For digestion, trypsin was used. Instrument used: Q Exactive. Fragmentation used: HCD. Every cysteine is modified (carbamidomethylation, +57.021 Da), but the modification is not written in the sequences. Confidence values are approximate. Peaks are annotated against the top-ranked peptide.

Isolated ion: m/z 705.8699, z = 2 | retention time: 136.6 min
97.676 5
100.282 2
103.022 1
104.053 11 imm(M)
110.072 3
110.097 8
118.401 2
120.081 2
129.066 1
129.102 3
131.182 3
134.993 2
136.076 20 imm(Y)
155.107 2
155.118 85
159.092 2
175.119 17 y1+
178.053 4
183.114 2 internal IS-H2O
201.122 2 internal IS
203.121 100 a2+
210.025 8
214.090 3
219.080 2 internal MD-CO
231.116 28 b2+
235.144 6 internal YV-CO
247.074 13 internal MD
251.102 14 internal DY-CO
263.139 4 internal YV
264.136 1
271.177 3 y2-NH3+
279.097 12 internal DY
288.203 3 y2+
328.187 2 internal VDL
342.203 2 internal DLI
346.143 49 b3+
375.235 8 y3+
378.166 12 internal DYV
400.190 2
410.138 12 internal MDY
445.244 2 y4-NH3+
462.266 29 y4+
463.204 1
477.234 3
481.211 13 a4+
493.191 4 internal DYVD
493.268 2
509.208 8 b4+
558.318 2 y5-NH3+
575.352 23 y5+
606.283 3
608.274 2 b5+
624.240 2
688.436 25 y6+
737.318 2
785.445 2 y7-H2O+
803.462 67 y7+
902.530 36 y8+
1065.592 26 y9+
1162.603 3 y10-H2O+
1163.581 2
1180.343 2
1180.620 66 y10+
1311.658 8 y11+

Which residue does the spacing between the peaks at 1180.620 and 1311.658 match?
Taking the difference yields 131.038, in agreement with methionine (M), residue mass 131.040.

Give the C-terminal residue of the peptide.
Arginine, i.e. R.

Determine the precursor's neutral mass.
The m/z less the proton mass (1.00728), all multiplied by 2, is 1409.725 Da.

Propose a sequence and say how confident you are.
VMDYVDLISSLR (99%)

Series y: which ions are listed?
y1, y2, y3, y4, y5, y6, y7, y8, y9, y10 and y11.

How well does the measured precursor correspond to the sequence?
The theoretical m/z is 705.8685, which gives an error of +2.0 ppm.